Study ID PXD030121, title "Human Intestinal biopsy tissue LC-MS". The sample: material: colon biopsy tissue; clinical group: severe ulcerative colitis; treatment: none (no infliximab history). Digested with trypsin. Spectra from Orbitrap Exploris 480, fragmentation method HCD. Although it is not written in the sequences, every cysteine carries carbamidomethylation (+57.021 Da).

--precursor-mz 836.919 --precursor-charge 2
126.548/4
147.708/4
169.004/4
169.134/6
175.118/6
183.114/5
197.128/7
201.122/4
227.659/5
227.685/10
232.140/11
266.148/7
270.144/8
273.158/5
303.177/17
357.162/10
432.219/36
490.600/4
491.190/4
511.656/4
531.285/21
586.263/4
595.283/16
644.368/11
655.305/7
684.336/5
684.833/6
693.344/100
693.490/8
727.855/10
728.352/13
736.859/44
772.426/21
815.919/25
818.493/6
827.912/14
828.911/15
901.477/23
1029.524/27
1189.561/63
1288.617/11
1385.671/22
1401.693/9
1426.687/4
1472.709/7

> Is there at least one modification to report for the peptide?
None.

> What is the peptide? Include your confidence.
#1 ISSPVCQEQLVEAGR | near certain, 99%

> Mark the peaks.
169.13 (int PV-28), 175.12 (y1), 183.11 (b2-18), 197.13 (int PV), 201.12 (b2), 232.14 (y2), 270.14 (b3-18), 303.18 (y3), 432.22 (y4), 531.29 (y5), 595.28 (y10^2), 644.37 (y6), 684.34 (y12-18^2), 684.83 (y12-17^2), 693.34 (y12^2), 727.86 (y13-18^2), 728.35 (y13-17^2), 736.86 (y13^2), 772.43 (y7), 827.91 (precursor-18^2), 901.48 (y8), 1029.52 (y9), 1189.56 (y10), 1288.62 (y11), 1385.67 (y12), 1472.71 (y13)

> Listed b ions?
b2.

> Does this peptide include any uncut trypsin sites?
No site was missed.

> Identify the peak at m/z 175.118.
Ion y1 is the peak at m/z 175.118: the last residue (R), charge 1+.